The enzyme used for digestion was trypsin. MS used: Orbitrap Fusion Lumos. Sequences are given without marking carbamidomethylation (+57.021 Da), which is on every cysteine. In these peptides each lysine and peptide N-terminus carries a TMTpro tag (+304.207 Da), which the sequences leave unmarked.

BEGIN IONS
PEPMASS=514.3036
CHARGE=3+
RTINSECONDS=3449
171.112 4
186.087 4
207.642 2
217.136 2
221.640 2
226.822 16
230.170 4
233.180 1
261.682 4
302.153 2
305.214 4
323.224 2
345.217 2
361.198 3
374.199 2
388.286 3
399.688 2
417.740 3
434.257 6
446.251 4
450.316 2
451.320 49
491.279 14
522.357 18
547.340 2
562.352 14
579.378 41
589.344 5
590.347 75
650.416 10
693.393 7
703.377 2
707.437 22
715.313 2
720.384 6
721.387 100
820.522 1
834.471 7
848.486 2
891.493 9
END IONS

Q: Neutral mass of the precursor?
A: The expression (m/z − 1.00728) × 3 evaluates to 1539.889 Da.

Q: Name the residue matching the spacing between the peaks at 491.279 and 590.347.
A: The difference is 99.068, which corresponds to valine (V), residue mass 99.068.

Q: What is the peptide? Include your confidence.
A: EGVMIGAGAK [0.99]

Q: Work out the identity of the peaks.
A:
b4 721.387
b3 590.347
y1 451.320
y3 579.378
y5 707.437
y2 522.357
b2 491.279
a3 562.352
y4 650.416
b6 891.493
a4 693.393
b5 834.471
b1 434.257
internal GAG 186.087
internal IG 171.112
y2²⁺ 261.682
cleaved tag 305.214
internal MIG 302.153
b4-H2O 703.377
y6 820.522